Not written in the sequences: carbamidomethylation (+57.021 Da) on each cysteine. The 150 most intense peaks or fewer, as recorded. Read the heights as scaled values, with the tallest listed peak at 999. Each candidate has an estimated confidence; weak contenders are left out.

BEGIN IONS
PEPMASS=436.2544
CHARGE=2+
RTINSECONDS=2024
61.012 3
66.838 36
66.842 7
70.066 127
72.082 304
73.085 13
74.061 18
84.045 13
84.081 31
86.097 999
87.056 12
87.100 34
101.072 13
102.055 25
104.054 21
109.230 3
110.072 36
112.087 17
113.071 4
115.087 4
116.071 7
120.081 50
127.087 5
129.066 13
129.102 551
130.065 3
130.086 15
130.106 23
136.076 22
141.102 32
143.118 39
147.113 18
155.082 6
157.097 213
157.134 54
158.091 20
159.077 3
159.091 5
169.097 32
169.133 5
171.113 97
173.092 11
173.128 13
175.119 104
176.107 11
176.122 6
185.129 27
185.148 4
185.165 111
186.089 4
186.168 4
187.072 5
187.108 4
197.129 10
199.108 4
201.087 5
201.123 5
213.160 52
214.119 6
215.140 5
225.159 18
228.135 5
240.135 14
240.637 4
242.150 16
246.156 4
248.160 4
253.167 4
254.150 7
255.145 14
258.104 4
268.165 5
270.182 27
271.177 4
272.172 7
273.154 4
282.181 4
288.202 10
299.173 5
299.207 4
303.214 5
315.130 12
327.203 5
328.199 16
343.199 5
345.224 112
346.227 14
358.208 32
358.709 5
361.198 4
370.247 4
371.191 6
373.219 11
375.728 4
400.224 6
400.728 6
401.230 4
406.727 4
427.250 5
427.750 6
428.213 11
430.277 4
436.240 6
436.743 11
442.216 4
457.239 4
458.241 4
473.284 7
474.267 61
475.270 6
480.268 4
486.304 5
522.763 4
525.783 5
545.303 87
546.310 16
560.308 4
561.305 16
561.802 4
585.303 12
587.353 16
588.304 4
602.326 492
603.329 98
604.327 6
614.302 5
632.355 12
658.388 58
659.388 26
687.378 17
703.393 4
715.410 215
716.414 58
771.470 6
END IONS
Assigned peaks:
- 72.082: V immonium
- 73.085: V immonium 13C
- 84.045: E-H2O immonium
- 86.097: L/I immonium
- 87.100: L/I immonium 13C
- 101.072: int GA-CO
- 102.055: E immonium
- 112.087: R-NH3 immonium
- 129.066: int GA
- 129.102: a2
- 130.106: a2 13C
- 143.118: int LG-CO
- 157.097: b2
- 158.091: y1-NH3
- 159.077: int EG-CO
- 171.113: int LG
- 173.092: int AE-CO
- 175.119: y1
- 176.122: y1 13C
- 187.072: int EG
- 201.087: int AE
- 242.150: int LGA
- 270.182: b3
- 271.177: y2-NH3
- 273.154: y5++
- 288.202: y2
- 299.207: a4
- 315.130: int GAEG
- 327.203: b4
- 328.199: y3-NH3
- 345.224: y3
- 346.227: y3 13C
- 358.208: y7++
- 358.709: y7++ 13C
- 371.191: int LGAE
- 427.250: prec-H2O++
- 457.239: y4-NH3
- 474.267: y4
- 475.270: y4 13C
- 545.303: y5
- 546.310: y5 13C
- 585.303: y6-NH3
- 602.326: y6
- 603.329: y6 13C
- 604.327: y6 13C2
- 715.410: y7
- 716.414: y7 13C
Peptide: GVLGAEGIR [confident, 99%]
Elemental formula: C37H66N12O12
Calculated monoisotopic mass: 870.4923 Da
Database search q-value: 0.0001
Source protein: HAD-superfamily hydrolase, subfamily IA, variant 3 (MXAN_0877, Q1DDY5)
Residues: 53-61
Species: Myxococcus xanthus
Order not shown by the fragments: G1-V2
Likely also present: VLATLTPR (2+), giving b2 213.160, y2 272.172, y3 373.219, y4 486.304, y5 587.353, y6 658.388, y7 771.470

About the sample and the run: The sample was obtained from Myxococcus xanthus DK 1622. Sample conditions: strain: DK1622 derivative. Proteins were digested with trypsin. Measurements were performed with Q Exactive as the instrument.